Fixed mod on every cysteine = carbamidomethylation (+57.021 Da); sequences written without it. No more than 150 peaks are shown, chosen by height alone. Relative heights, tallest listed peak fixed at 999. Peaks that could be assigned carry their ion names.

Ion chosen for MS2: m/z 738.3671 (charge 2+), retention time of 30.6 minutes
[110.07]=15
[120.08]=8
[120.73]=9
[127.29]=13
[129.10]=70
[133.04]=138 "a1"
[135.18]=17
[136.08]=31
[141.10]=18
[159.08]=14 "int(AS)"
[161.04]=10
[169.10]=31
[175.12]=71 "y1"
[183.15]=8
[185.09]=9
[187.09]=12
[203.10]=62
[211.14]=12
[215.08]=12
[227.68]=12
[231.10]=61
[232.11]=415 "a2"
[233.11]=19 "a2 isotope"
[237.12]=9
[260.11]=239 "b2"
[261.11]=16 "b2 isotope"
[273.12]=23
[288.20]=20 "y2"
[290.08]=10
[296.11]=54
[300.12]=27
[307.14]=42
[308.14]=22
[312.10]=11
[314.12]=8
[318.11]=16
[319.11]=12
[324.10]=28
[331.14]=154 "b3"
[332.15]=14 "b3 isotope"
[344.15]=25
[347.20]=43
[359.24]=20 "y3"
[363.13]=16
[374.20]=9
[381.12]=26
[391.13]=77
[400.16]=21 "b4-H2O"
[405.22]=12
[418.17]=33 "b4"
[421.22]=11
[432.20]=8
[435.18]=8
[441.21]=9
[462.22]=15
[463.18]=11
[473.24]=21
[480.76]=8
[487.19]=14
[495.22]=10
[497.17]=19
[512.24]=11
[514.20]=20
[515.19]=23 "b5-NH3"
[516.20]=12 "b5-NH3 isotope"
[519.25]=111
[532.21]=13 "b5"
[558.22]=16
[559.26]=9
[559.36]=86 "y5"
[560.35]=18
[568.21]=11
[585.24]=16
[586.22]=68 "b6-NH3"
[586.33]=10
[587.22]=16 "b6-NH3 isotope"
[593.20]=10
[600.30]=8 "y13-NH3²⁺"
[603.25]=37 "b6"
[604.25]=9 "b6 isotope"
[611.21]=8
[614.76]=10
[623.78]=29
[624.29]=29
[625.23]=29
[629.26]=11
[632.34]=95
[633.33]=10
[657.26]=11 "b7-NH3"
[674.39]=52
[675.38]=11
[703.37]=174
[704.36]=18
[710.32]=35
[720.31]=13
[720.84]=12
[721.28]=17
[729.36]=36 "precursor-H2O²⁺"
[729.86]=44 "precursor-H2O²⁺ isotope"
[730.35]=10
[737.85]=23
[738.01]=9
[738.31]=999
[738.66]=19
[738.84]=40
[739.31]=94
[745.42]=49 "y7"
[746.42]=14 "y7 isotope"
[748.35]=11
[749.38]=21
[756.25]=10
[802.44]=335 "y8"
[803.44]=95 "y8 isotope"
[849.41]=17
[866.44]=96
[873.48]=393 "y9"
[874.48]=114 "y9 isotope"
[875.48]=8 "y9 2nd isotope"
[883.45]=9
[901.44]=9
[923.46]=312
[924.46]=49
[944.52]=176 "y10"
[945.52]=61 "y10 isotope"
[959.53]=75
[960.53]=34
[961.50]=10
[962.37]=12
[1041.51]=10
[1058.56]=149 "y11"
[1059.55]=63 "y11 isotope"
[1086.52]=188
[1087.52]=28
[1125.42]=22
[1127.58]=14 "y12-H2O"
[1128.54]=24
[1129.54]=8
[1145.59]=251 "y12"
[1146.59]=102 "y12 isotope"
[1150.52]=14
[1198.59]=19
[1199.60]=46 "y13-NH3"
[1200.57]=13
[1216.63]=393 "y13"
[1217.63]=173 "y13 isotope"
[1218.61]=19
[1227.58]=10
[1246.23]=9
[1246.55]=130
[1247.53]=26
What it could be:
1. CVASNAAGADSLAIR [99%]
PTMs: only the fixed ones
Formula: C59H102N20O22S
Theoretical neutral mass: 1474.7198 Da
Mass error: -0.1 ppm
Bonds covered: 11 of 14
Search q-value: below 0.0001
Protein: Matrix-remodeling-associated protein 5 (MXRA5, Q9NR99)
Residues: 2025-2039
Residues the ladder does not order: C1-V2, A9-D10, S11-L12
Likely also present: TECYGYALGDATR (2+), giving b2 231.10, y3 347.20, b3 391.13, y5 519.25, b5 611.21, y6 632.34, y7 703.37, y8 866.44, y9 923.46, y10 1086.52, y11 1246.55

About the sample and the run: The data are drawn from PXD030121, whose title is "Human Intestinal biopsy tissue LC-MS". The sample comes from Homo sapiens. Recorded for this sample: material: colon biopsy tissue; clinical group: severe ulcerative colitis; treatment: none (no infliximab history). Protease used: trypsin. Instrument = Orbitrap Exploris 480; fragmentation = HCD.